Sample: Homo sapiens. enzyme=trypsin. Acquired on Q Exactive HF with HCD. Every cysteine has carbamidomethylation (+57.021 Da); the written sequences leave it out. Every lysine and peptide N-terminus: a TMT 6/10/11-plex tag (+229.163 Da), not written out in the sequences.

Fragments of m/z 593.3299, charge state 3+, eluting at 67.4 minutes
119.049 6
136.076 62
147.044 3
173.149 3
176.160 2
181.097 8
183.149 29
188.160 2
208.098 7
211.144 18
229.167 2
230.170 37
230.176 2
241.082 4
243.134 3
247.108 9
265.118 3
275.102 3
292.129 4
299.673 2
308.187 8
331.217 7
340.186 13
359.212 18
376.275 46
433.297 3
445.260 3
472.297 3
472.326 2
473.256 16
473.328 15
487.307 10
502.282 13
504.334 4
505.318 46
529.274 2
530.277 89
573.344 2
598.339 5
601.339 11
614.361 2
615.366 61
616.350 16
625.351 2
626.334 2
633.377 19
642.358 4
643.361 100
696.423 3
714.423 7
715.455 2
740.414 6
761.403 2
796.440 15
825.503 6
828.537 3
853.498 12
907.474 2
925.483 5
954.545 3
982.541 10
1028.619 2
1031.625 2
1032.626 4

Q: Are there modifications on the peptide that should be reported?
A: No modification to report.

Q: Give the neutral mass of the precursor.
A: Take the m/z, subtract 1.00728, multiply what remains by 3, and you get 1776.968 Da.

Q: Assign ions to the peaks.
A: 376.275 y1+ +K; 505.318 y2+ +E; 633.377 y3+ +Q; 796.440 y4+ +Y; 925.483 y5+ +E; 359.212 b1+ +E; 473.256 b2+ +N; 530.277 b3+ +G; 643.361 b4+ +L; 740.414 b5+ +P; 853.498 b6+ +L; 982.541 b7+ +E; 487.307 y2-H2O+; 615.366 y3-H2O+; 616.350 y3-NH3+; 308.187 y3-H2O++; 907.474 y5-H2O+; 625.351 b4-H2O+; 626.334 b4-NH3+; 331.217 a1+; 445.260 a2+; 502.282 a3+; 825.503 a6+; 954.545 a7+; 183.149 int LP-CO; 211.144 int LP; 243.134 int LE; 292.129 int YQ; 340.186 int PLE; 136.076 Imm-Y; 230.170 intact tag

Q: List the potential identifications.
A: ENGLPLEYQEK (99%)

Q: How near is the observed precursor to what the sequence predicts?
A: Calculation gives m/z 593.3294, hence an error of +0.8 ppm.

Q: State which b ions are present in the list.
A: b1, b2, b3, b4, b5, b6 and b7.

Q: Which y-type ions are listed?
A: y1, y2, y3, y4 and y5.